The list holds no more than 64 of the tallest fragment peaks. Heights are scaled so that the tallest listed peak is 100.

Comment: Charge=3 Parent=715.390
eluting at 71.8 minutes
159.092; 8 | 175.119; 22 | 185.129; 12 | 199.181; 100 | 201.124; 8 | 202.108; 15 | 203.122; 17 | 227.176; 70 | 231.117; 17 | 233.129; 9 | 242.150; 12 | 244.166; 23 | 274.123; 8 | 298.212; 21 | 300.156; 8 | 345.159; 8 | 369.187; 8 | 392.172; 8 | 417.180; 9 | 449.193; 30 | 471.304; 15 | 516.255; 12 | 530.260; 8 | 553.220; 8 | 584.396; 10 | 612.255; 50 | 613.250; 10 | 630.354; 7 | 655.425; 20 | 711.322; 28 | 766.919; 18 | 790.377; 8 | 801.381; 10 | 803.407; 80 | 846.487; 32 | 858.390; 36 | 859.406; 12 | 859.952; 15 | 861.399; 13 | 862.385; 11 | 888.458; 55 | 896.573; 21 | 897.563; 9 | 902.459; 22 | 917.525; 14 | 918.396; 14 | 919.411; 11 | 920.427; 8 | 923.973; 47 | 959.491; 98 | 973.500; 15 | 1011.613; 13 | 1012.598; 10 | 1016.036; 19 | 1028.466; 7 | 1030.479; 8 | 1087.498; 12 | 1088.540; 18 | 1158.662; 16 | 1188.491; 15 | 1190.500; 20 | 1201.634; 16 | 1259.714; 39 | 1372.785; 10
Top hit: ILAAGGEC[Carbamidomethyl]ITFDQLALRAPK, probability 99%
Modified residues: carbamidomethylation on C8
Theoretical neutral mass: 2143.1460 Da
Matched intensity: 49%
Cleavages seen: 15 of 19
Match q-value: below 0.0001
Protein's organism: Ectocarpus siliculosus
Stretches of unproven order: G6-E7, Q13-L14, R17-A18, P19-K20
Explained peaks:
ion	m/z
int(LA)	185.129
a2	199.181
b2	227.176
int(QL)	242.150
y2	244.166
int(C[Carbamidomethyl]I)	274.123
b3	298.212
y4	471.304
y5	584.396
y11^2+	630.354
y6	655.425
y13^2+	766.919
y15^2+	859.952
y16^2+	888.458
y8	896.573
y17^2+	923.973
y18^2+	959.491
y9	1011.613
y19^2+	1016.036
y10	1158.662
y11	1259.714
y12	1372.785

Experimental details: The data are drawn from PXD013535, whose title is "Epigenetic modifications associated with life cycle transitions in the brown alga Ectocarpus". Sample: Ectocarpus siliculosus. The sample: strain: Ec32; material: histones from isolated nuclei; extract: acid-extracted histones, SDS-PAGE gel band, protease digest. Digestion protease: trypsin. Run on Q Exactive HF-X, fragmented with HCD.